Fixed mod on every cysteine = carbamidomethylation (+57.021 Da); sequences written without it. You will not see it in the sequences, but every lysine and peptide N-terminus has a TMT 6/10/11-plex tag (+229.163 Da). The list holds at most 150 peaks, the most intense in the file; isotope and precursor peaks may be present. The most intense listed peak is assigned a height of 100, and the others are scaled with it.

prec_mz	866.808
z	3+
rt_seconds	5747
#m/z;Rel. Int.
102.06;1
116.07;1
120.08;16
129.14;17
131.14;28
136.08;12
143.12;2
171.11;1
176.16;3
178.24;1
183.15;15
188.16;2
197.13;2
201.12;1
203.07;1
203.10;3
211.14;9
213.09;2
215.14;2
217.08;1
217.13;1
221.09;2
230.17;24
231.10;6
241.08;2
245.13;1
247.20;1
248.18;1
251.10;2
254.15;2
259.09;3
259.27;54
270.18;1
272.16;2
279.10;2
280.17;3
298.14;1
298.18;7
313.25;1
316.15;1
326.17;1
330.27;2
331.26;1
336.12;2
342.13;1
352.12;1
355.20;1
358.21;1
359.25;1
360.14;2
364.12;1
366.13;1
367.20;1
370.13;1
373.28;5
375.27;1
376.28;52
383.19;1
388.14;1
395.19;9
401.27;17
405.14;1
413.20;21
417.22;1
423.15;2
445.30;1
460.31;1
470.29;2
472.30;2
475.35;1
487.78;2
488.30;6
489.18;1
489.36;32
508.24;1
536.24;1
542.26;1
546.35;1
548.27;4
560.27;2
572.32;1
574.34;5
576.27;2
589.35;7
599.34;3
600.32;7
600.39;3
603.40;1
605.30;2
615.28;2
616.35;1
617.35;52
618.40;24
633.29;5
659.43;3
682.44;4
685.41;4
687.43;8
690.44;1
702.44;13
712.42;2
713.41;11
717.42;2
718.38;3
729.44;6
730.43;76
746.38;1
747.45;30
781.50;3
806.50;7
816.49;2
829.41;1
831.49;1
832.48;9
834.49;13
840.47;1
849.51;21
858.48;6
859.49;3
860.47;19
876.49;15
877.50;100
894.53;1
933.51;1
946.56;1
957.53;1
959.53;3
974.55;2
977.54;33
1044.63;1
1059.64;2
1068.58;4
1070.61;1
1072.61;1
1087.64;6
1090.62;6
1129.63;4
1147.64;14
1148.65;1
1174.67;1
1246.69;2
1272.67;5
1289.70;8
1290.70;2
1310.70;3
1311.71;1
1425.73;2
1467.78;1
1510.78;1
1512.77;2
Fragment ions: -
Hits: unidentified

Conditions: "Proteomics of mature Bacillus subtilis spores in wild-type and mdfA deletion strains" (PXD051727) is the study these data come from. organism=Bacillus subtilis PY79. Experimental condition: strain: PY79; material: mature spores; extract: high pH reversed-phase peptide fraction; fraction: 3. Cleavage enzyme: trypsin. Data acquired on Orbitrap Fusion.